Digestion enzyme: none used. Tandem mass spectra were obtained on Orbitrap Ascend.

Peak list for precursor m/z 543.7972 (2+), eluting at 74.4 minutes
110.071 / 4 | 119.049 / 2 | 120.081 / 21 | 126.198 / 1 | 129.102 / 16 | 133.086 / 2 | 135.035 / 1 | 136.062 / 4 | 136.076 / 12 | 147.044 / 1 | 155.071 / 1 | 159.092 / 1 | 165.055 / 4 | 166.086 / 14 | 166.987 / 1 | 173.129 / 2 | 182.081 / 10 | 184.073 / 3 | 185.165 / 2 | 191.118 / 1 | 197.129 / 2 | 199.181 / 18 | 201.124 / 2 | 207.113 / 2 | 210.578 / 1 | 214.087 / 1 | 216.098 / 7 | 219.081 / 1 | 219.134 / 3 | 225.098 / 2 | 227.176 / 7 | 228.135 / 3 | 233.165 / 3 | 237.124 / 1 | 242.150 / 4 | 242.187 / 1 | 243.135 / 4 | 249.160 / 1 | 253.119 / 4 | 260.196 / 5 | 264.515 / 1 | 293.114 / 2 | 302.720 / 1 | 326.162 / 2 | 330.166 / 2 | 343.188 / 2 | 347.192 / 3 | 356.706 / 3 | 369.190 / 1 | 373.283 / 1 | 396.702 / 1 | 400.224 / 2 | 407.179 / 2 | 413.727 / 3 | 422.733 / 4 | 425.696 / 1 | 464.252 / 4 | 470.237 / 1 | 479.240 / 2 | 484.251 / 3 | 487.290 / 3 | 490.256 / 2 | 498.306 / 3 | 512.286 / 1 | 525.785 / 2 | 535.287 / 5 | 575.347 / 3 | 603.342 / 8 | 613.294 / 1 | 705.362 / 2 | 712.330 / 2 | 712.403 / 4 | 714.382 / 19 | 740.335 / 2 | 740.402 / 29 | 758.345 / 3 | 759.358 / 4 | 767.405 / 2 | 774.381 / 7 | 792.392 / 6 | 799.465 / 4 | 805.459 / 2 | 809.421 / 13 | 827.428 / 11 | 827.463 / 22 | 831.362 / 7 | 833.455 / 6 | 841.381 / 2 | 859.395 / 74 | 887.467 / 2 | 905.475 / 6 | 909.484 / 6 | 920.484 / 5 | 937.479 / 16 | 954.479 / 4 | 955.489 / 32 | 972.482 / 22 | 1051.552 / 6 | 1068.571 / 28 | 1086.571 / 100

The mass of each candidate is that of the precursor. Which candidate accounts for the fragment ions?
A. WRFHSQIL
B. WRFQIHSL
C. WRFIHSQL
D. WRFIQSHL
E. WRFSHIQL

C, that is, WRFIHSQL. Matched b and y fragment ions: 3 for A, 4 for B, 8 for C, 5 for D and 4 for E.

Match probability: 99%
Peak identities: 110.071 immonium H, 120.081 immonium F, 159.092 immonium W, 242.150 y2-H2O, 243.135 y2-NH3, 326.162 b2-NH3, 330.166 y3-NH3, 343.188 b2, 347.192 y3, 484.251 y4, 490.256 b3, 535.287 prec-NH3++, 575.347 a4, 603.342 b4, 712.403 a5, 740.402 b5, 809.421 b6-H2O, 827.428 b6, 937.479 b7-H2O, 955.489 b7
Likely also present: ILTERGYSF (2+), giving 166.086 y1, 227.176 b2, 253.119 y2, 758.345 y6, 833.455 b7, 859.395 y7, 920.484 b8, 972.482 y8